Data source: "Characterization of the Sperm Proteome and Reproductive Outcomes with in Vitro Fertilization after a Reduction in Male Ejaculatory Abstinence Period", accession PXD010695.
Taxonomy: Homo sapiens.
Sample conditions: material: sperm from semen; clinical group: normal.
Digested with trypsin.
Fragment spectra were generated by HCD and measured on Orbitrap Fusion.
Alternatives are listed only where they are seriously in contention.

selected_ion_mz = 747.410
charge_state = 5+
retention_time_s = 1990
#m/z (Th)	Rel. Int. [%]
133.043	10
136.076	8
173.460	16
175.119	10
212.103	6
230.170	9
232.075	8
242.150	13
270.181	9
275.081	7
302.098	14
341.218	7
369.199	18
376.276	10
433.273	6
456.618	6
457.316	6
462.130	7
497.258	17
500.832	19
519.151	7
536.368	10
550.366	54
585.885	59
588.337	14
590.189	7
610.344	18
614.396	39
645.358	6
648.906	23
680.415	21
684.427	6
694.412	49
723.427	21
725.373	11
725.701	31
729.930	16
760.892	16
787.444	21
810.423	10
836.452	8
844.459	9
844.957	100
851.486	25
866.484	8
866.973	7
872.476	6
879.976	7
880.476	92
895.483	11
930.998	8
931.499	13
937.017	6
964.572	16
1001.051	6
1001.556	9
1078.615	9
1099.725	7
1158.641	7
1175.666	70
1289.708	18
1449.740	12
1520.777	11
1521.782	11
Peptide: (+229.16)-K(+229.16)LVNSVAGC(+57.02)ADDALAGLVAC(+57.02)NPNLQLLQGHR
Match probability: 99%
Chemical formula: C154[13C]8H272N46[15N]2O48S2 | Share of listed intensity explained: 83% | Cleavages seen: 26 of 30 | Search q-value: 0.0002 | Precursor neutral mass: 3732.014 Da
Peak identities:
133.043 → C(cam) immonium
175.119 → y1
212.103 → NP internal
230.170 → intact tag
232.075 → C(+57.02)A internal
242.150 → LQ internal
270.181 → GLV internal
275.081 → C(+57.02)N internal
302.098 → ADD internal
341.218 → AGLV internal
369.199 → y3
457.316 → b4^2
462.130 → C(+57.02)ADD internal
497.258 → y4
500.832 → b5^2
550.366 → b6^2
585.885 → b7^2
588.337 → y10^2
610.344 → y5
614.396 → b8^2
645.358 → y11^2
694.412 → b9^2
723.427 → y6
725.373 → y12^2
729.930 → b10^2
760.892 → y13^2
787.444 → b11^2
810.423 → y14^2
844.957 → b12^2
851.486 → y7
866.973 → y15^2
880.476 → b13^2
895.483 → y16^2
930.998 → y17^2
931.499 → y17^2 M+1
937.017 → b14^2
964.572 → y8
1001.051 → b16^2
1001.556 → b16^2 M+1
1078.615 → y9
1099.725 → b6
1158.641 → y10-NH3
1175.666 → y10
1289.708 → y11
1449.740 → y12
1520.777 → y13
1521.782 → y13 M+1